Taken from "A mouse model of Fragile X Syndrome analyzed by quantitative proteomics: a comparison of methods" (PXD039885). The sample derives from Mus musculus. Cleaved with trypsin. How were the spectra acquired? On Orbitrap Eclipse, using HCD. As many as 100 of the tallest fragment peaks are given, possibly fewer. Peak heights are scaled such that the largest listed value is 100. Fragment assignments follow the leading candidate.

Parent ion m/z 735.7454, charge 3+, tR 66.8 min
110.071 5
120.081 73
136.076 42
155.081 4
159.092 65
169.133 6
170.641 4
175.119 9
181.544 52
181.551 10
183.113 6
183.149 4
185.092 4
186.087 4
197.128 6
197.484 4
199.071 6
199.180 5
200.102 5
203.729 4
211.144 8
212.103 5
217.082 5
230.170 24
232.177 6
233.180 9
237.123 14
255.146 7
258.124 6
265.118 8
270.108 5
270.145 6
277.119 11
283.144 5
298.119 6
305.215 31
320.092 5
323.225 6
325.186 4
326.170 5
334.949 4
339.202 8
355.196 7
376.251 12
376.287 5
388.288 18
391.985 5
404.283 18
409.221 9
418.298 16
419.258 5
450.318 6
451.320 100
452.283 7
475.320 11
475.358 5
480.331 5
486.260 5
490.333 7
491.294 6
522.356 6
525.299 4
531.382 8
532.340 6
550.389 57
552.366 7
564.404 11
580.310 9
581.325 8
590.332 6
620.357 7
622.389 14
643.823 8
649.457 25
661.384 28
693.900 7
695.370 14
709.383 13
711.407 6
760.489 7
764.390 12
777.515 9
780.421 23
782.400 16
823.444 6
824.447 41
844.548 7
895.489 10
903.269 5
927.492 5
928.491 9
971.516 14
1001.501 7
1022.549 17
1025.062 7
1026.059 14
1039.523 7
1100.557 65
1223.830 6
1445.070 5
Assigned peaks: 451.320 y1 +K[+304.2071] | 550.389 y2 +V | 649.457 y3 +V | 777.515 y4 +Q | 404.283 b1 +[+304.2071]-V | 532.340 b2 +Q | 661.384 b3 +E | 824.447 b4 +Y | 971.516 b5 +F | 1100.557 b6 +E | 760.489 y4-NH3 | 376.287 a1 | 200.102 int. AQ | 258.124 int. WA | 277.119 int. FE | 120.081 imm. F | 136.076 imm. Y | 159.092 imm. W | 305.215 intact tag
Sequence: [+304.2071]-VQEYFEWAAQVVK[+304.2071], almost certain
Modified residues: a TMTpro tag on the N-terminus and a TMTpro tag on K13
Elemental formula: C92[13C]14H159N19[15N]4O27
Mass error: +0.8 ppm
Matched intensity: 47%
Bond coverage: 10 of 12
From protein: Guanosine-3',5'-bis(diphosphate) 3'-pyrophosphohydrolase MESH1 (Hddc3, Q9D114)
Residues whose order the peaks leave open: W7-A9